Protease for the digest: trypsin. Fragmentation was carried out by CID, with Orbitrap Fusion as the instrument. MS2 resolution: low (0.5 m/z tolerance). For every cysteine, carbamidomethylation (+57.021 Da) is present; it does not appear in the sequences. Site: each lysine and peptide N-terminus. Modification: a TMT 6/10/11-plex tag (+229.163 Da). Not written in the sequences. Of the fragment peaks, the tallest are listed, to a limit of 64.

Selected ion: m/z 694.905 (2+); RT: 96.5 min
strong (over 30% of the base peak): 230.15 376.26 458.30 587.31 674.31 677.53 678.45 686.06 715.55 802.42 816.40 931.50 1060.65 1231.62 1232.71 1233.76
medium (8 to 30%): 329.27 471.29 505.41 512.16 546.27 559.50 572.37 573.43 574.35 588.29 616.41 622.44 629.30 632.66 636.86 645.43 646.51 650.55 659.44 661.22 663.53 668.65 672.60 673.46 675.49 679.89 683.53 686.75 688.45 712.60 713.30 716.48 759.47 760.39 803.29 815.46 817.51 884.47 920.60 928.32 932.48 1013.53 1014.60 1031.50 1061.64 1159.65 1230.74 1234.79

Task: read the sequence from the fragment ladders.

Precursor record: m/z 694.905 | charge 2+ | neutral mass 1387.795 Da.

y ladder as read from the C-terminus, with water plus a proton (19.018) as the base:
y1 376.26: +357.24 = K(+229.16)
y2 505.41: +129.15 = E
y4 715.55: +210.14 = a gap that may be L/I + P (this step gives no order)
y5 802.42: +86.87 = S
y6 931.50: +129.08 = E
y7 1060.65: +129.15 = E
Subtract the last y ion from the whole peptide (MH+): 328.15 = V with the terminal +229.16

b fragments, read from the N-terminus, starting with one proton (1.007):
b1 329.27: +328.26 = V with the terminal +229.16
b2 458.30: +129.03 = E
b3 587.31: +129.01 = E
b4 674.31: +87.00 = S
b6 884.47: +210.16 = a gap that may be L/I + P (this step gives no order)
b7 1013.53: +129.06 = E
How far from the last b ion to MH+ minus water? 357.26 = K(+229.16)

Sequence with mass gaps: VEES[210.16]EK.

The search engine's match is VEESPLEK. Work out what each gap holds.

210.16 = PL (calculated 210.137)
The peptide's calculated mass is 1387.796 Da.

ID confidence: very strong, 99%
Peak annotations: 686.06: p-H2O²⁺, 802.42: y5, 587.31: b3, 715.55: y4, 376.26: y1, 1060.65: y7, 458.30: b2, 674.31: b4, 931.50: y6, 329.27: b1, 1013.53: b7, 588.29: b3 M+1, 675.49: b4 M+1, 716.48: y4 M+1, 884.47: b6, 803.29: y5 M+1, 1061.64: y7 M+1, 505.41: y2, 932.48: y6 M+1, 1014.60: b7 M+1